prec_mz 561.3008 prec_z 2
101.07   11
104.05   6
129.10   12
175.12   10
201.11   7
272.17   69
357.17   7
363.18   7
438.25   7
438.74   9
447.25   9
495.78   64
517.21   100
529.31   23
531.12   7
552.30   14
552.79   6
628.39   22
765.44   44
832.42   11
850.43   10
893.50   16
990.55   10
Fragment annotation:
y1 +R: 175.12
y2 +P: 272.17
y4 +KE: 529.31
y5 +V: 628.39
y6 +H: 765.44
y7 +Q: 893.50
y7++: 447.25
y8 +P: 990.55
y8++: 495.78
b7: 850.43
y7-H2O++: 438.25
y7-NH3++: 438.74
b7-H2O: 832.42
a2: 201.11
prec-H2O++: 552.30
prec-NH3++: 552.79
imm(Q): 101.07
imm(M): 104.05
What it could be:
#1 MPQHVKEPR (prob. 99%)
Mods: none; Formula: C48H80N16O13S; Error: +5.3 ppm; Matched intensity: 72%; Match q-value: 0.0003; Cleavage: one end was not made by the enzyme

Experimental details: Sample conditions: material: cells; genotype: wild type; treatment: electron donor: methanol; dose: 20 mM; medium: sulfate basal medium with cobalt and vitamin B12; time: mid-exponential phase. Peptides were generated by digestion with trypsin. The peptide ions were fragmented by HCD; the mass spectrometer was Orbitrap Exploris 480.